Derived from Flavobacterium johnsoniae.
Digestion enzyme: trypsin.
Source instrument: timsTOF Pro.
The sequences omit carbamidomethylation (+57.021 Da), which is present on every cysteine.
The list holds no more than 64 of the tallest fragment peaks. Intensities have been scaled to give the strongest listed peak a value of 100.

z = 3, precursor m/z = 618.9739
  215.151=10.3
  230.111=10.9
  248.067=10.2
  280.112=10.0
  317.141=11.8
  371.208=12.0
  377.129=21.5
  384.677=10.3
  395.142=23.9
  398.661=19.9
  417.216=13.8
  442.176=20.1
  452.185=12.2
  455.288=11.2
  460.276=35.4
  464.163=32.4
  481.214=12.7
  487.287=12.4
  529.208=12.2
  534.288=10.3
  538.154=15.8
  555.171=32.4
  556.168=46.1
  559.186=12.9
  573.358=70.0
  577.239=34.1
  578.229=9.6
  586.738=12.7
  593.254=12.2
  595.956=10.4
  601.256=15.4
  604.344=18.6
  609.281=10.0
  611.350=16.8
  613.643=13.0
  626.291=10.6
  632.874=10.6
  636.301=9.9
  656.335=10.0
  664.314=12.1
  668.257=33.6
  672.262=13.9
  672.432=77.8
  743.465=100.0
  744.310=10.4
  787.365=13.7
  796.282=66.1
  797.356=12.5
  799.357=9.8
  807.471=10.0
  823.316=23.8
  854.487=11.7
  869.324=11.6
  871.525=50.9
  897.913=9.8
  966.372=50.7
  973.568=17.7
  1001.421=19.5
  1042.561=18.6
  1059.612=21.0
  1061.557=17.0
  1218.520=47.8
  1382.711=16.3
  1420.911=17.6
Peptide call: CSFCIQSTQAVILEAK - secure
Modified residues: only the fixed ones | Molecular formula: C79H131N21O26S2 | Calculated monoisotopic mass: 1853.9016 Da | Mass error: -0.9 ppm | Precursor neutral mass: 1853.900 Da
Fragment assignments:
- 248.067: b2
- 377.129: b3-H2O
- 395.142: b3
- 455.288: internal VILE
- 460.276: y4
- 555.171: b4
- 573.358: y5
- 668.257: b5
- 672.432: y6
- 743.465: y7
- 854.487: y8-NH3
- 871.525: y8
- 966.372: b8-H2O
- 1042.561: y10-NH3
- 1059.612: y10